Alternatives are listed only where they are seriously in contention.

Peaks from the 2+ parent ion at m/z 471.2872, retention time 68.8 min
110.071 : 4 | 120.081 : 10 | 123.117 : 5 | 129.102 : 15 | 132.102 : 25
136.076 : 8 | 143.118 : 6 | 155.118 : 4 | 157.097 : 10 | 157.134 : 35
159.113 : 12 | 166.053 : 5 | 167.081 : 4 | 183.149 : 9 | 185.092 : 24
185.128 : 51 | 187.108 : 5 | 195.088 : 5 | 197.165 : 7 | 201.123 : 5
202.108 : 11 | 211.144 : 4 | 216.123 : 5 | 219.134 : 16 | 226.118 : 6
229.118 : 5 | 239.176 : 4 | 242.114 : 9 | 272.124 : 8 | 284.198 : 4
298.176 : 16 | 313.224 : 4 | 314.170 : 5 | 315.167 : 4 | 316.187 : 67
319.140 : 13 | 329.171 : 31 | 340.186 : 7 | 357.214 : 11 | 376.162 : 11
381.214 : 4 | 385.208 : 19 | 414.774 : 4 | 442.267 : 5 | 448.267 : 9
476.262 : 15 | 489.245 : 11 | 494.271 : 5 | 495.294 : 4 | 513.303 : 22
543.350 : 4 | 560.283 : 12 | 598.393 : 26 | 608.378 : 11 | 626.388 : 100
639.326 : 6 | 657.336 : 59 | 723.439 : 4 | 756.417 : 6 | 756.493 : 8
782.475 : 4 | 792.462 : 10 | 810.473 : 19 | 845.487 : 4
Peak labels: y1 = 132.102, y2 = 219.134, y3 = 316.187, b3 = 313.224, b4 = 442.267, b5 = 513.303, b6 = 626.388, b7 = 723.439, b8 = 810.473, y2-H2O = 201.123, y3-H2O = 298.176, b5-H2O = 495.294, b6-H2O = 608.378, b8-H2O = 792.462, a6 = 598.393, a8 = 782.475, int AEA = 272.124, int LAE = 314.170, int LAEA = 385.208
What it could be:
  KLAEALPSL - near certain, 99%
Calculated mass: 940.5593 Da
Precursor error: +0.5 ppm
Bond coverage: 6 of 8
Taxon: Homo sapiens

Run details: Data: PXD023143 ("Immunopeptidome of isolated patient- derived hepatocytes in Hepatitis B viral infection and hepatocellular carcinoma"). Biological source: Homo sapiens. Sample conditions: extract: HLA-I bound peptides (immunoprecipitation). No protease step here; the peptides were measured undigested. The fragmentation method was HCD, and the measurements were made on Orbitrap Fusion Lumos.